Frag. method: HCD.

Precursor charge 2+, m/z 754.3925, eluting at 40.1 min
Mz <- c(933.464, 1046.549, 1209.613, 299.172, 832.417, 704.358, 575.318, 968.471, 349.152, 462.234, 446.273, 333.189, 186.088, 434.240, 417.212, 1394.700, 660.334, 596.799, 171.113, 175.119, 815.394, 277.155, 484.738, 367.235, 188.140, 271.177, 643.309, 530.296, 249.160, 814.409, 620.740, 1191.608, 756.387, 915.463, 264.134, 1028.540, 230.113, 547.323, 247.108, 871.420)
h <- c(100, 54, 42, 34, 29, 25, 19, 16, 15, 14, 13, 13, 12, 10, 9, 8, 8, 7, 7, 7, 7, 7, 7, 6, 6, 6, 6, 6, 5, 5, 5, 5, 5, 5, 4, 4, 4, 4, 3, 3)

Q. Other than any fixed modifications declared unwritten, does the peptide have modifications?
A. No reportable modification.

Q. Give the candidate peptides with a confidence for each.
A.
- IGQYLTQEELSAR	firm, 99%

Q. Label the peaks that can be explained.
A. b2 171.113; y1 175.119; int GQ 186.088; int TQ 230.113; int YL-CO 249.160; a3 271.177; int YL 277.155; b3 299.172; y3 333.189; int GQY 349.152; a4 434.240; y4 446.273; b4 462.234; a5 547.323; b5 575.318; y10-NH3^2 596.799; y11-H2O^2 660.334; y6 704.358; y7-H2O 814.409; y7-NH3 815.394; y7 832.417; b8-H2O 915.463; b8 933.464; y9-H2O 1028.540; y9 1046.549; y10-H2O 1191.608; y10 1209.613; y12 1394.700

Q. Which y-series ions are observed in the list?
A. y1, y3, y4, y6, y7, y9, y10 and y12.

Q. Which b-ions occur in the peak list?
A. b2, b3, b4, b5 and b8.